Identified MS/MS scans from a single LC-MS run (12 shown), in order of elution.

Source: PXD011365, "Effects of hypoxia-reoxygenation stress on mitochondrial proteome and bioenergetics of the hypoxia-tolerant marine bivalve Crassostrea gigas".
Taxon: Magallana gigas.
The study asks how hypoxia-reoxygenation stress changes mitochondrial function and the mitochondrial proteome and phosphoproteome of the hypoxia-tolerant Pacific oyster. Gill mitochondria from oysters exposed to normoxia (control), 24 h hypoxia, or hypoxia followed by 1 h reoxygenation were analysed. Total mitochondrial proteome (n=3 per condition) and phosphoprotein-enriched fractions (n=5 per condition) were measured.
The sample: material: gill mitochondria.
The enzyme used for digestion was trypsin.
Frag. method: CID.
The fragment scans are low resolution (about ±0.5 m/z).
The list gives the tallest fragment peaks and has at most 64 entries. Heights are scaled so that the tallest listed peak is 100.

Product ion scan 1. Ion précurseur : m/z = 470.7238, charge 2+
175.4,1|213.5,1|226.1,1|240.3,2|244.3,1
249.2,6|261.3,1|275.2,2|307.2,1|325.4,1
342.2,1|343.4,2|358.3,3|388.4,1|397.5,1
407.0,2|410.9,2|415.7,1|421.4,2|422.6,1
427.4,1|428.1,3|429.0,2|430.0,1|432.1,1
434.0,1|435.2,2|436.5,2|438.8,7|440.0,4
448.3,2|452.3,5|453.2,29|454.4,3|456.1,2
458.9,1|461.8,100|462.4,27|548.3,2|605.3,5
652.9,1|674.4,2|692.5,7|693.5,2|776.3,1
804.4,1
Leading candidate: M[+15.9949]TSGSSVQK [0.99]
Intensity explained: 51% | Bond coverage: 2 of 8
Peaks accounted for:
m/z 461.8: prec-H2O++
m/z 692.5: y7
m/z 249.2: b2
m/z 452.3: a5
m/z 605.3: y6
m/z 693.5: y7 iso1

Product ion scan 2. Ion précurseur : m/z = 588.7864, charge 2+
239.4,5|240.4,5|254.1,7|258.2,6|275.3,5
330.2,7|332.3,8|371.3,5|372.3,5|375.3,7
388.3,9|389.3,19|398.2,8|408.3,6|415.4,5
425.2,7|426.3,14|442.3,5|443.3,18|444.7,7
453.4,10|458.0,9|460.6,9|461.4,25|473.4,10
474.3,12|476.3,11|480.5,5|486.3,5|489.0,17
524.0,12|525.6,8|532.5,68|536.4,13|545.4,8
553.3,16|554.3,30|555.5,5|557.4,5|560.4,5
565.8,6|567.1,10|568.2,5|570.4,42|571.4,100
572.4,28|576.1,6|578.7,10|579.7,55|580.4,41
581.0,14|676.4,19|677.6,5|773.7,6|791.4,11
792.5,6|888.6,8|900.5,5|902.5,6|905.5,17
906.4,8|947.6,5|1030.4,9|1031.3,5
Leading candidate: [+42.0106]-ASANDSKWQK [0.99]
Intensity explained: 49% | Bond coverage: 8 of 9
Peaks accounted for:
m/z 571.4: y4-H2O
m/z 532.5: y9++
m/z 579.7: prec-H2O++
m/z 572.4: y4-H2O iso1
m/z 461.4: y3
m/z 676.4: y5
m/z 443.3: y3-H2O
m/z 489.0: y8++
m/z 905.5: y7
m/z 791.4: y6
m/z 453.4: y7++
m/z 1030.4: b9
m/z 906.4: y7 iso1
m/z 254.1: b3-H2O
m/z 902.5: b8
m/z 258.2: y2-NH3
m/z 792.5: y6 iso1
m/z 1031.3: b9 iso1
m/z 677.6: y5 iso1
m/z 275.3: y2

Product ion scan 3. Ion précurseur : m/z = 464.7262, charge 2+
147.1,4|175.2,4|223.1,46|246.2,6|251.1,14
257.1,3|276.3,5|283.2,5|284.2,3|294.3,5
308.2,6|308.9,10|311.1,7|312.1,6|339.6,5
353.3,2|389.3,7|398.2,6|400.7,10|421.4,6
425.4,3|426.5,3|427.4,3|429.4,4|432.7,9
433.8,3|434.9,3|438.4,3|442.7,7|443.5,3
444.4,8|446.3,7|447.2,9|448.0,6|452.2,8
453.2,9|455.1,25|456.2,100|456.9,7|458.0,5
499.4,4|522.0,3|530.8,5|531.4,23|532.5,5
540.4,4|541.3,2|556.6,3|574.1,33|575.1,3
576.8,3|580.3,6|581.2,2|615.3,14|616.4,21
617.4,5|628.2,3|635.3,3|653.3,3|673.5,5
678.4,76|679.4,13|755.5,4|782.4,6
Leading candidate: SYM[+15.9949]AALEK [0.99]
Intensity explained: 33% | Bond coverage: 5 of 7
Peaks accounted for:
m/z 678.4: y6
m/z 223.1: a2
m/z 531.4: y5
m/z 251.1: b2
m/z 679.4: y6 iso1
m/z 389.3: y3
m/z 398.2: b3
m/z 782.4: b7
m/z 532.5: y5 iso1
m/z 276.3: y2
m/z 147.1: y1
m/z 653.3: b6
m/z 635.3: b6-H2O

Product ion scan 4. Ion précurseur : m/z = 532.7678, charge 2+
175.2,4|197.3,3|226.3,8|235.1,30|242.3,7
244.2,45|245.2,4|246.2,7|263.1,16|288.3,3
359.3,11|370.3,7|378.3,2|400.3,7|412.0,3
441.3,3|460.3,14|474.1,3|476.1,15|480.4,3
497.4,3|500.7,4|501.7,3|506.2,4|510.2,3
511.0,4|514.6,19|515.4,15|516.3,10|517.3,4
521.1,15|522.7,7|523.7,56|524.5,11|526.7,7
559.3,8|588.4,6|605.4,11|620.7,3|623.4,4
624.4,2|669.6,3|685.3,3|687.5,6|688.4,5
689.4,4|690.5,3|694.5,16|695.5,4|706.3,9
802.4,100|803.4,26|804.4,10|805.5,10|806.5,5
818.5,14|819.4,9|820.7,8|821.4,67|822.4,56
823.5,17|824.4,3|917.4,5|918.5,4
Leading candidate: YVDQVTDPK [0.99]
Intensity explained: 53% | Bond coverage: 7 of 8
Peaks accounted for:
m/z 802.4: y7
m/z 821.4: b7
m/z 523.7: prec-H2O++
m/z 244.2: y2
m/z 235.1: a2
m/z 803.4: y7 iso1
m/z 263.1: b2
m/z 460.3: y4
m/z 359.3: y3
m/z 605.4: b5
m/z 706.3: b6
m/z 559.3: y5
m/z 687.5: y6
m/z 588.4: b5-NH3
m/z 506.2: b4
m/z 918.5: b8
m/z 378.3: b3

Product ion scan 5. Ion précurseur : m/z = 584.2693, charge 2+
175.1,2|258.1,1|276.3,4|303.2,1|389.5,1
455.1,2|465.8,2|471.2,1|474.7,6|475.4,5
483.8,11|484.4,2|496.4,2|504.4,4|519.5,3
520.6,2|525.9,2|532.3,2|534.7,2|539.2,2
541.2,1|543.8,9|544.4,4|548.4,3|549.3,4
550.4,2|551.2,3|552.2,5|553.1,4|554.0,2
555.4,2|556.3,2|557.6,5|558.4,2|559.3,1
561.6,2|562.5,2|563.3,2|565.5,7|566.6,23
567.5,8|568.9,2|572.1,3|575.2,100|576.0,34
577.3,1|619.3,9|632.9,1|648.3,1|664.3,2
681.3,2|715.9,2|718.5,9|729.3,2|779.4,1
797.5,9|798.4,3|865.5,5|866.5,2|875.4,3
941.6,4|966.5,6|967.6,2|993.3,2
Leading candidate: SNTM[+15.9949]VDDITR [0.99]
Intensity explained: 45% | Bond coverage: 6 of 9
Peaks accounted for:
m/z 575.2: prec-H2O++
m/z 483.8: y8++
m/z 718.5: y6
m/z 619.3: y5
m/z 966.5: y8
m/z 865.5: y7
m/z 549.3: b5
m/z 504.4: y4
m/z 276.3: y2
m/z 875.4: b8-NH3
m/z 550.4: b5 iso1
m/z 967.6: y8 iso1
m/z 866.5: y7 iso1

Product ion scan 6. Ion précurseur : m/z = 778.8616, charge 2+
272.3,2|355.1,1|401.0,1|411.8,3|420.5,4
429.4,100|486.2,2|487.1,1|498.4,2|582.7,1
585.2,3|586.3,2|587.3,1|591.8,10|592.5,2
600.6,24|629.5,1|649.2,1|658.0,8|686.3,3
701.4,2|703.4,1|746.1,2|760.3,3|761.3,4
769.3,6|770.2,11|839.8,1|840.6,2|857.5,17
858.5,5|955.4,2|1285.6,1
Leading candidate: [+42.0106]-AEDQVDGPGMSRPR [0.99]
Intensity explained: 81% | Bond coverage: 6 of 13
Peaks accounted for:
m/z 429.4: y8++
m/z 600.6: y11++
m/z 857.5: y8
m/z 770.2: prec-H2O++
m/z 591.8: y11-H2O++ or y11-NH3++
m/z 658.0: y12++
m/z 858.5: y8 iso1
m/z 585.2: b5
m/z 686.3: y6-NH3
m/z 955.4: y9-NH3
m/z 486.2: b4
m/z 1285.6: b12

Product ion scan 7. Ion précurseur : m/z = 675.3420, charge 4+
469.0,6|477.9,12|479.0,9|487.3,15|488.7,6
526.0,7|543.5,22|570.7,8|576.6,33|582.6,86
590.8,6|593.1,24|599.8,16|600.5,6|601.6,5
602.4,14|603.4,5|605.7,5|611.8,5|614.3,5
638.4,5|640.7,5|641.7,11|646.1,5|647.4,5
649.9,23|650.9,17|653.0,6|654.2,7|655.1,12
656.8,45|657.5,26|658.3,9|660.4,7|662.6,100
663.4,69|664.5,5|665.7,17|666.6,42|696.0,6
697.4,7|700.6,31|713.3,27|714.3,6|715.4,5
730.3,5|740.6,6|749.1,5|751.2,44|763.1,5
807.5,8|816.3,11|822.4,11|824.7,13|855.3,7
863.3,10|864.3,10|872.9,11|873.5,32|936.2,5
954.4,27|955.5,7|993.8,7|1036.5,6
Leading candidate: YANQHVPGSPFTTNVEPGVDASRVR [0.90]
Intensity explained: 37% | Bond coverage: 10 of 24
Peaks accounted for:
m/z 582.6: y16+++
m/z 751.2: y14++
m/z 700.6: y13++
m/z 954.4: b9
m/z 713.3: b6
m/z 593.1: y11++
m/z 649.9: y12++
m/z 543.5: y10++
m/z 599.8: b11++
m/z 824.7: y15++
m/z 477.9: b9++
m/z 822.4: y23+++
m/z 872.9: y16++
m/z 807.5: b15++
m/z 955.5: b9 iso1
m/z 714.3: b6 iso1
m/z 614.3: b5

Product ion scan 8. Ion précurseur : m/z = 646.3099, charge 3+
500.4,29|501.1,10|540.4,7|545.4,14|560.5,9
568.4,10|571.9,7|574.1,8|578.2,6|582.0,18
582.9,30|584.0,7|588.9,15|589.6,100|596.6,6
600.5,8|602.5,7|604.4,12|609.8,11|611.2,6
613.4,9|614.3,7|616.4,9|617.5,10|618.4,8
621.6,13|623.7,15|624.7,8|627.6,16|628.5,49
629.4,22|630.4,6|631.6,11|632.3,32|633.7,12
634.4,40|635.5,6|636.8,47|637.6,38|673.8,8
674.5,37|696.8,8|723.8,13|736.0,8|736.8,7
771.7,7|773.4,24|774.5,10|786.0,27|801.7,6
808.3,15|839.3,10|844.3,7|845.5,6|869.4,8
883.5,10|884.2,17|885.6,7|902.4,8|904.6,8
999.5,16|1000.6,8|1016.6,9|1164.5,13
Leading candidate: NQGSEYELNEVEPLSTK [0.90]
Intensity explained: 23% | Bond coverage: 6 of 16
Peaks accounted for:
m/z 674.5: y6
m/z 632.3: b11++
m/z 582.9: b10++
m/z 773.4: y7
m/z 999.5: y9-NH3
m/z 808.3: b7
m/z 545.4: y5
m/z 1164.5: b10
m/z 774.5: y7 iso1
m/z 1016.6: y9
m/z 902.4: y8
m/z 1000.6: y9-NH3 iso1
m/z 696.8: b12++

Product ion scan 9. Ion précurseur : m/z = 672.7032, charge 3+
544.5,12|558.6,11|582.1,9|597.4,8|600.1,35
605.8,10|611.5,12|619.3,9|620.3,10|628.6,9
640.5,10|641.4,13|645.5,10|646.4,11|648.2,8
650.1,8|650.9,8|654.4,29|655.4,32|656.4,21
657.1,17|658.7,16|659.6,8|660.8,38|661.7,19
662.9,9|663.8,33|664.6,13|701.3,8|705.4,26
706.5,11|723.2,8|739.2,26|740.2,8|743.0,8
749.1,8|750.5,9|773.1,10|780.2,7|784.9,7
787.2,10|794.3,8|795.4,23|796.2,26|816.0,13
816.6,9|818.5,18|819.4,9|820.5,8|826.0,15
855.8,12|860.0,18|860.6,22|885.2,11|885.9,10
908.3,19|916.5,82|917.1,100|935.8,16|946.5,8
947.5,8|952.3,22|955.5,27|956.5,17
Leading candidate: LALELESVSKQLEQAETK [0.99]
Intensity explained: 27% | Bond coverage: 10 of 17
Peaks accounted for:
m/z 916.5: y16++
m/z 600.1: b11++
m/z 705.4: y6
m/z 739.2: y13++
m/z 795.4: y14++
m/z 860.0: y15++
m/z 818.5: y7
m/z 935.8: b17++
m/z 885.2: b16++
m/z 706.5: y6 iso1
m/z 819.4: y7 iso1
m/z 946.5: y8
m/z 784.9: b14++

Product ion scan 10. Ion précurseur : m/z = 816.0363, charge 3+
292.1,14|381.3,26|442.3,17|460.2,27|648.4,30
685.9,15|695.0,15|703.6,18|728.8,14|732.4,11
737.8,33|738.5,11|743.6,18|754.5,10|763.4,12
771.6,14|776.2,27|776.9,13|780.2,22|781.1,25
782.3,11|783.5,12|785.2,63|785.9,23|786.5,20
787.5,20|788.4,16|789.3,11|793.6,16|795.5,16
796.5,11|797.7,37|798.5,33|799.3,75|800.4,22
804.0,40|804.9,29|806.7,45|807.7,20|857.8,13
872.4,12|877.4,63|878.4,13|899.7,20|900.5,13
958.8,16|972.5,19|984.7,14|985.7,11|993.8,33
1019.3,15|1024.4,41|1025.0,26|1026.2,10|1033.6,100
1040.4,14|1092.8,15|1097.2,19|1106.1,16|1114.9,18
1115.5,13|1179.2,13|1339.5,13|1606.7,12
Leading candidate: GVATMPEIGYDNTGYGGDPAVYQA [0.90]
Intensity explained: 39% | Bond coverage: 10 of 23
Peaks accounted for:
m/z 1033.6: b21++
m/z 799.3: b8
m/z 785.2: b15++
m/z 877.4: y9
m/z 1024.4: b21-H2O++
m/z 648.4: y6
m/z 460.2: b5
m/z 381.3: y3
m/z 800.4: b8 iso1
m/z 1114.9: b22++
m/z 1106.1: b22-H2O++
m/z 695.0: b14-H2O++
m/z 1019.3: b10
m/z 1040.4: y10
m/z 1179.2: b23++
m/z 878.4: y9 iso1
m/z 763.4: y7

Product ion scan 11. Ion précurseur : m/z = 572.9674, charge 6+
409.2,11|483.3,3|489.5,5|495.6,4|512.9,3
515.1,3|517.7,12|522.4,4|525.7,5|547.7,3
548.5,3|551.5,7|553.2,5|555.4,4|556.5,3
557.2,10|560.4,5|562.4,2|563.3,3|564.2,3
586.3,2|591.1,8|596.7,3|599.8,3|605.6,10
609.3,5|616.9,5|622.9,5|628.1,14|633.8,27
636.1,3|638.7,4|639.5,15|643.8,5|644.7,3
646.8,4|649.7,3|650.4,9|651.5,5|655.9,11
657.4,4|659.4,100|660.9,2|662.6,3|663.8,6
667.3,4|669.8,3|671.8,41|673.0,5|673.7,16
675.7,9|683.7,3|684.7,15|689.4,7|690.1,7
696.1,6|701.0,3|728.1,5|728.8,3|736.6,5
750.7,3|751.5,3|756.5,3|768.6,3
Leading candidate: AAVIHGSDLRDMTPAQIDEVLKNHSEIVFAR [0.90]
Intensity explained: 5% | Bond coverage: 2 of 30
Peaks accounted for:
m/z 684.7: b13++
m/z 605.6: y5

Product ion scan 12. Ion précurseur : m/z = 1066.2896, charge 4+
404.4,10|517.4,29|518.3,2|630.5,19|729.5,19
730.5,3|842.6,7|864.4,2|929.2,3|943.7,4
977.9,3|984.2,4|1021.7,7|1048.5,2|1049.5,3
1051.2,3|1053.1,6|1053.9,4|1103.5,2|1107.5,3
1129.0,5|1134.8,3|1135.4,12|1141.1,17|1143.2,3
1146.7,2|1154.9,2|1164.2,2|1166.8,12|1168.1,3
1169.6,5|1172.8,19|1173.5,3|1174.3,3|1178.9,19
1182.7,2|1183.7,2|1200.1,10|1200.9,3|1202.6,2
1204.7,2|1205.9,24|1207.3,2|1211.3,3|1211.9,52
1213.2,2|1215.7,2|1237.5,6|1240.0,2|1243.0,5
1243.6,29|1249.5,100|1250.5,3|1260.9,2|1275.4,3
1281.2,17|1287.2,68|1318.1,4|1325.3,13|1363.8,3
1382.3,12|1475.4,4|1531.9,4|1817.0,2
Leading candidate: VIDHALDSDKQVQDYETFTSDLLEWIEQTIVILNDR [0.99]
Intensity explained: 66% | Bond coverage: 13 of 35
Peaks accounted for:
m/z 1249.5: b32+++
m/z 1287.2: b33+++
m/z 1211.9: b31+++
m/z 517.4: y4
m/z 1172.8: b30-H2O+++
m/z 1178.9: b30+++
m/z 630.5: y5
m/z 729.5: y6
m/z 1141.1: b29+++
m/z 1325.3: b34+++
m/z 1382.3: b24++
m/z 404.4: y3
m/z 842.6: y7
m/z 1053.1: b18++
m/z 1475.4: b25++
m/z 1531.9: b26++
m/z 943.7: y8
m/z 929.2: b16++
m/z 730.5: y6 iso1
m/z 1103.5: b19++
m/z 1183.7: y10-NH3
m/z 1817.0: b31++
m/z 1182.7: y10-H2O